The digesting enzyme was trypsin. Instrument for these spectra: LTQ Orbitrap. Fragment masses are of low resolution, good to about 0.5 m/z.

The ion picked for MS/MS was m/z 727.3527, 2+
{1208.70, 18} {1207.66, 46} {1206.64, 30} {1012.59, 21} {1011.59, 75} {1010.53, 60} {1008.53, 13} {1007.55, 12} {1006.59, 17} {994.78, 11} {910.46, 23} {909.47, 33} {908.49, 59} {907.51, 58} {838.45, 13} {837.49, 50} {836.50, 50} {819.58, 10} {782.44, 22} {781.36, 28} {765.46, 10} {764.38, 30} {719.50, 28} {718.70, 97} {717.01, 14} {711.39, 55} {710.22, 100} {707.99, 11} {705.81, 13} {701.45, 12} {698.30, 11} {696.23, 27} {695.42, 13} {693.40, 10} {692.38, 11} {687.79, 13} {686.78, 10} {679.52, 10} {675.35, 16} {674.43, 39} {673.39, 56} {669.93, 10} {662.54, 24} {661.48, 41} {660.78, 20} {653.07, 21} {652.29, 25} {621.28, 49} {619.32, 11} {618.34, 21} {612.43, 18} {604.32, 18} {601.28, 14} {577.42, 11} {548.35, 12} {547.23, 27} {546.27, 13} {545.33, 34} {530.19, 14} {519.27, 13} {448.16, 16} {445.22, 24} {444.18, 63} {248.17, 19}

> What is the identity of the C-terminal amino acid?
Aspartate, i.e. D.

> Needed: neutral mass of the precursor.
Neutral mass = 2 × (m/z − 1.00728) = 1452.691 Da.

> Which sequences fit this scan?
VNSM[+15.9949]VAYKTPVND
Confidence in the match: 0.99

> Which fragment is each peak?
- 248.17: y2
- 444.18: y4
- 545.33: y5
- 673.39: y6
- 836.50: y7
- 907.51: y8
- 1006.59: y9
- 577.42: y10^2
- 621.28: y11^2
- 448.16: b4
- 547.23: b5
- 618.34: b6
- 781.36: b7
- 1010.53: b9
- 1206.64: b11
- 530.19: b5-NH3
- 601.28: b6-NH3
- 764.38: b7-NH3
- 519.27: a5
- 718.70: parent-H2O^2
- 445.22: y4 M+1
- 546.27: y5 M+1
- 548.35: b5 M+1
- 619.32: b6 M+1
- 765.46: b7-NH3 M+1
- 1007.55: y9 M+1

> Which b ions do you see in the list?
b4, b5, b6, b7, b9 and b11.